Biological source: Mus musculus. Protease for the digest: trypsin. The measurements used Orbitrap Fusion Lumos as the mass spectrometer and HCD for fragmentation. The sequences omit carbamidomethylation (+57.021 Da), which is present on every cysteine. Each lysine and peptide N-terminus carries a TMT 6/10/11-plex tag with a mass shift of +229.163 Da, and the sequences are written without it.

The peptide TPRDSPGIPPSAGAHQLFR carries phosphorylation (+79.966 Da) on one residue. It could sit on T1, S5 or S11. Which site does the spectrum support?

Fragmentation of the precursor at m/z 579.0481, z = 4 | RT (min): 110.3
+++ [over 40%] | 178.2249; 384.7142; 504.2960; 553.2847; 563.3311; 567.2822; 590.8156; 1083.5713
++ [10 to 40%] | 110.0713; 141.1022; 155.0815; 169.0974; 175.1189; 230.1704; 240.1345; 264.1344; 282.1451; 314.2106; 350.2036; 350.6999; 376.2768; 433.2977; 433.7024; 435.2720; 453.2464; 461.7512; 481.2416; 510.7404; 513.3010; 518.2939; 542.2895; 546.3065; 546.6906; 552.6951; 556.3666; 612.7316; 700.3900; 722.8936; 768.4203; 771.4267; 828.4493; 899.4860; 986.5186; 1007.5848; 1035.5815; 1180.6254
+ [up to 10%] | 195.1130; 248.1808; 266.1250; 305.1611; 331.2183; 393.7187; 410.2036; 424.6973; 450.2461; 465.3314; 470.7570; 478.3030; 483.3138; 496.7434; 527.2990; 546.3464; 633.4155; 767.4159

Site: S5. Peptide: TPRDS[Phospho]PGIPPSAGAHQLFR. ion(s): b1 at 331.2183 and b4++ at 350.2036 | fits: S5 | does not fit: T1. What is seen for b8++ at 567.2822, y11++ at 590.8156 and y10 at 1083.5713 fits S5 and does not fit S11.

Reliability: confident
Assigned peaks: 175.12 (y1), 435.27 (y3), 563.33 (y4), 700.39 (y5), 350.70 (y5++), 771.43 (y6), 828.45 (y7), 899.49 (y8), 450.25 (y8++), 986.52 (y9), 1083.57 (y10), 542.29 (y10++), 1180.63 (y11), 590.82 (y11++), 331.22 (b1), 350.20 (b4++), 433.70 (b5++), 510.74 (b7++), 567.28 (b8++), 305.16 (y2-NH3), 546.31 (y4-NH3), 768.42 (b5-H3PO4), 384.71 (b5-H3PO4++), 424.70 (b5-H2O++), 461.75 (b7-H3PO4++), 1035.58 (b8-H3PO4), 518.29 (b8-H3PO4++), 722.89 (b13-H3PO4++), 155.08 (internal PG), 195.11 (internal PP), 264.13 (internal PPS-H2O), 266.13 (internal HQ), 282.15 (internal PPS), 410.20 (internal PPSAG), 481.24 (internal PPSAGA), 110.07 (immonium H), 230.17 (intact tag)